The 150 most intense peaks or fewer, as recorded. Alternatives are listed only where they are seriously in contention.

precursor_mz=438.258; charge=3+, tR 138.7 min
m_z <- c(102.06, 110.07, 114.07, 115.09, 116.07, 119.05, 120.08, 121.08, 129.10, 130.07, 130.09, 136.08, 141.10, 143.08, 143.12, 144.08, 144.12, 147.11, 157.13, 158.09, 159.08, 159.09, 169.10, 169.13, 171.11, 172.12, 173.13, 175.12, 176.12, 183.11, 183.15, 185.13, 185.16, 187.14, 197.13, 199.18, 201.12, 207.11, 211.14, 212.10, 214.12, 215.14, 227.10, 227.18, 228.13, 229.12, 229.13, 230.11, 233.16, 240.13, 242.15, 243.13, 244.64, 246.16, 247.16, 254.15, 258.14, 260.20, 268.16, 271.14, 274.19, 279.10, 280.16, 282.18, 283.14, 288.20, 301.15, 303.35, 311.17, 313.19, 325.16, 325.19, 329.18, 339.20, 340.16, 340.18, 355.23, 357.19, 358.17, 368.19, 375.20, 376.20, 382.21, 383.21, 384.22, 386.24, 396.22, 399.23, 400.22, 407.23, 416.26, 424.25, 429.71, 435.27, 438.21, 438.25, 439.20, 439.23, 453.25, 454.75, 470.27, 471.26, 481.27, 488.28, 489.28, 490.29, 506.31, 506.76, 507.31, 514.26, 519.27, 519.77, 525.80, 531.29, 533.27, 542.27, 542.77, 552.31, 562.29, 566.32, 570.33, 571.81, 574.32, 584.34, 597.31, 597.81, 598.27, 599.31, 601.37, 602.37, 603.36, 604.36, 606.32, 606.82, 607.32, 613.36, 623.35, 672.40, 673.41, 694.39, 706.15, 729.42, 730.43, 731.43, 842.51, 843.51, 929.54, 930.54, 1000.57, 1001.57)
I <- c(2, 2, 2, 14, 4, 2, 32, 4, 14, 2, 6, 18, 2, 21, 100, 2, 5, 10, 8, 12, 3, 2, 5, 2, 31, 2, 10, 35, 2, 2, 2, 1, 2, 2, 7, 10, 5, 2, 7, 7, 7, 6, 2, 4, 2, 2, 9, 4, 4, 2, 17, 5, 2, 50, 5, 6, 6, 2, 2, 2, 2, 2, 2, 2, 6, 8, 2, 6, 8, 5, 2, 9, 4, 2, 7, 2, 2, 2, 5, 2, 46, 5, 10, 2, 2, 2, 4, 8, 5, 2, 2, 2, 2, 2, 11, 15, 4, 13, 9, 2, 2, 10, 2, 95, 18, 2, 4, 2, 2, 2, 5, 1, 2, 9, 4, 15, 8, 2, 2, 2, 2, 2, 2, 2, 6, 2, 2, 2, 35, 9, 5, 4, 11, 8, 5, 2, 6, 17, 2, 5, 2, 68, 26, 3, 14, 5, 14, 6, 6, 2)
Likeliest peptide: GIAAASLGAILEAR (secure)
PTMs: none
Chemical formula: C57H101N17O18
Monoisotopic mass: 1311.7510 Da
Intensity explained: 67%
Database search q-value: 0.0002
Neutral mass: 1311.752 Da
Identified fragments: 143.12 a2, 488.28 y4, 729.42 y7, 246.16 y2, 375.20 y3, 175.12 y1, 601.37 y5, 171.11 b2, 730.43 y7 isotope, 143.08 int(AA), 489.28 y4 isotope, 242.15 b3, 672.40 y6, 929.54 y9, 842.51 y8, 115.09 int(AA-CO), 158.09 y1-NH3, 471.26 b6, 199.18 int(IL-CO), 173.13 int(SL-CO), 453.25 b6-H2O, 602.37 y5 isotope, 229.13 y2-NH3, 157.13 int(IA-CO), 212.10 int(AAS-H2O), 214.12 int(AAA), 1000.57 y10, 623.35 b8-H2O, 215.14 int(LE-CO), 930.54 y9 isotope, 258.14 int(SLG), 843.51 y8 isotope, 694.39 b9-H2O, 313.19 b4, 144.12 a2 isotope, 358.17 y3-NH3, 376.20 y3 isotope, 247.16 y2 isotope, 201.12 int(SL), 243.13 int(LE), 227.18 int(IL), 230.11 int(AAS), 329.18 int(ASLG), 159.08 int(AS), 731.43 y7 2nd isotope, 244.64 y4++, 102.06 imm. E, 176.12 y1 isotope, 357.19 y3-H2O, 673.41 y6 isotope, 384.22 b5, 240.13 int(SLG-H2O), 1001.57 y10 isotope, 183.11 int(SL-H2O), 301.15 int(AAAS), 470.27 y4-H2O, 584.34 b7, 566.32 b7-H2O, 490.29 y4 2nd isotope, 355.23 int(LGAI), 172.12 b2 isotope, 185.13 int(IA)

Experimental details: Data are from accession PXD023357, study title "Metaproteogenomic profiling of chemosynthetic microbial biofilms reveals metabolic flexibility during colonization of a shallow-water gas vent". The sample: organism: microbial mat metagenome (Epsilon- and Gammaproteobacteria); material: filamentous microbial biofilm; setting: shallow-water marine gas vent, about 3 m depth; extract: total protein, Laemmli buffer and urea, in-gel trypsin digest; method: label-free nanoLC-MS/MS, C18, Q Exactive HF, data-dependent acquisition. Enzyme: trypsin.